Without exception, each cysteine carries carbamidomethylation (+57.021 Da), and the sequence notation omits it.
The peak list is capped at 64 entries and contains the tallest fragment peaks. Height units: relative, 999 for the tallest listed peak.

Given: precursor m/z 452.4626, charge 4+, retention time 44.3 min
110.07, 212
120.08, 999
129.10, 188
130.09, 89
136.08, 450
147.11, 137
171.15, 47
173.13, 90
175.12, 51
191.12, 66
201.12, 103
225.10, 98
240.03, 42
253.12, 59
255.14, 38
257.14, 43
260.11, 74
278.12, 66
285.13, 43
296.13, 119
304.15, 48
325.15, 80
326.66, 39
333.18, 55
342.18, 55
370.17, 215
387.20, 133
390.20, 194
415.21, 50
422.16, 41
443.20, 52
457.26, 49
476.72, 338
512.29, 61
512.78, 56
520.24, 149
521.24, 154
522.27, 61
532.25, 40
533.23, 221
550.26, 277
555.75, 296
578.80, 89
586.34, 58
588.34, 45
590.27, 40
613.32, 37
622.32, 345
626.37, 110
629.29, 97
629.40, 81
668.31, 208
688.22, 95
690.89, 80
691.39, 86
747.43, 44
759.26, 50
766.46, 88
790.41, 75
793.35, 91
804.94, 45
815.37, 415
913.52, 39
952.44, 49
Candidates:
1. KSGNYFASHFFMGGEK | high
PTMs: none
Calculated mass: 1805.8195 Da
Precursor error: +1.0 ppm
Share of listed intensity explained: 69%
Source protein: E3 ubiquitin-protein ligase MGRN1 (MGRN1, O60291)
Position in protein: 28-43
Organism: Homo sapiens
Residues the ladder does not order: K1-N4, G14-E15
Identified fragments: 110.07 [H immonium], 120.08 [F immonium], 129.10 [y(1)-H2O], 130.09 [y(1)-NH3], 136.08 [Y immonium], 147.11 [y(1)], 225.10 [int(SH)], 255.14 [b(3)-H2O], 257.14 [int(HF-CO)], 278.12 [int(ASH-H2O)], 285.13 [int(HF)], 296.13 [int(ASH)], 333.18 [y(3)], 370.17 [b(4)-NH3], 387.20 [b(4)], 390.20 [y(4)], 422.16 [int(SGNY)], 443.20 [int(FASH)], 476.72 [y(8)++], 520.24 [y(9)++], 521.24 [y(5)], 522.27 [a(5)], 532.25 [b(5)-H2O], 533.23 [b(5)-NH3], 550.26 [b(5)], 555.75 [y(10)++], 629.29 [y(11)++], 668.31 [y(6)], 815.37 [y(7)], 952.44 [y(8)]

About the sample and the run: Sample origin: Homo sapiens. Fragmentation was done with HCD.